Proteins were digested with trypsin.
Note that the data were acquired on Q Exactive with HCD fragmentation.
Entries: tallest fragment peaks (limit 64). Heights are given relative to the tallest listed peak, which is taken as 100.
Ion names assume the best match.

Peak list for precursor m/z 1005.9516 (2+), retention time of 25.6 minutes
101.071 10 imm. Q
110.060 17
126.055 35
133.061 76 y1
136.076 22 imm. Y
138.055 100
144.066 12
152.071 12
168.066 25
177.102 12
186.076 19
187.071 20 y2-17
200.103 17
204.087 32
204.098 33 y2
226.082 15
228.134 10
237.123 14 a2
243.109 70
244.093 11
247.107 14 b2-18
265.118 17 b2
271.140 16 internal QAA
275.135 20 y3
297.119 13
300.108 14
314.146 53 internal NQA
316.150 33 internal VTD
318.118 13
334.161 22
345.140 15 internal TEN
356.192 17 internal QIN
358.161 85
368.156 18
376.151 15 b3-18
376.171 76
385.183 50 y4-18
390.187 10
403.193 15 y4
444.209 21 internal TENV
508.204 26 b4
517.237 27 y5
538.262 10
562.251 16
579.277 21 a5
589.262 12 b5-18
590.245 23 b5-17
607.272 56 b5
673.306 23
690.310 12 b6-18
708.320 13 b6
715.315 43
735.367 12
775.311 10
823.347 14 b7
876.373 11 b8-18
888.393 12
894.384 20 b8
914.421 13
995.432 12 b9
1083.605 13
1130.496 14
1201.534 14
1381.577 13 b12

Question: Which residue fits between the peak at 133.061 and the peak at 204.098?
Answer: Measured gap 71.037 versus residue mass 71.037: a match to alanine (A).

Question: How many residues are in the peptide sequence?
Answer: It has 18 residues.

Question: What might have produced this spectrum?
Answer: YTENVTDATEEQINQAAN [high, 99%]

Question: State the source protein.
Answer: Cytochrome bd-I ubiquinol oxidase subunit CydA (JBJ86_12405, A0AAN5PJI9), residues 363 to 380.

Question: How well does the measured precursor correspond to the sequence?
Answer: Calculation gives m/z 1005.9480, hence an error of +3.6 ppm.

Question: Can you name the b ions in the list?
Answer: b2, b4, b5, b6, b7, b8, b9 and b12.